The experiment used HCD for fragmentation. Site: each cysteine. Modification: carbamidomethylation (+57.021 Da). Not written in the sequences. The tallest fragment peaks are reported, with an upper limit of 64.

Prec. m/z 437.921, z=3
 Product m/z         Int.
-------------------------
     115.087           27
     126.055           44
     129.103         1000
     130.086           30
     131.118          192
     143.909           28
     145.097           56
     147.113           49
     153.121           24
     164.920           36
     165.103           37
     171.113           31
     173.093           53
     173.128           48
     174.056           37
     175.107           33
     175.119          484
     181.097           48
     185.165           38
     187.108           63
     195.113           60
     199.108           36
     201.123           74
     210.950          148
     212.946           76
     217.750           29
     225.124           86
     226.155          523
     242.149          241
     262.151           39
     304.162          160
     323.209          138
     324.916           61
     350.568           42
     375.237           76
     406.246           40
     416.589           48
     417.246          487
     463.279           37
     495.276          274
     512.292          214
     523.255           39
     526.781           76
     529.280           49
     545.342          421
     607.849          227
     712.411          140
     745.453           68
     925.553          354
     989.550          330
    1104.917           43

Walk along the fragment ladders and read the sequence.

The precursor ion (m/z 437.921, charge 3+) has a neutral mass of 1310.741 Da.

y ladder (C-terminus first), start = water + proton (19.018):
y1 175.119: +156.101 = R
y2 304.162: +129.043 = E
y3 417.246: +113.084 = L/I
y4 545.342: +128.096 = K
y6 745.453: +200.111 = a gap (could be L/I + S, or T + V, in either order)
y8 989.550: +244.097 = a gap (could be M(+15.99) + P, in either order)
Between the last y ion and the whole peptide (MH+): 322.20 = residues left unassigned

The b series is read from the N-terminus and starts from a proton (1.007):
b2 195.113: +194.106 = tentatively P + P
b3 323.209: +128.096 = K

From these steps alone: [194.106 Da]K[244.097 Da][200.111 Da]KLER. Any L could be I.

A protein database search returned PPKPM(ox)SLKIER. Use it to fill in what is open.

194.106 = PP (calculated 194.106)
244.097 = PM(ox) (calculated 244.088)
200.111 = SL (calculated 200.116)
The whole peptide comes to 1310.738 Da, against 1310.741 measured.

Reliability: very strong
Peak identities:
  175.119 y(1)
  304.162 y(2)
  417.246 y(3)
  545.342 y(4)
  745.453 y(6)
  989.550 y(8)
  495.276 y(8)++
  607.849 y(10)++
  195.113 b(2)
  323.209 b(3)
  925.553 y(8)-CH4SO
  463.279 y(8)-CH4SO++
  416.589 p-CH4SO+++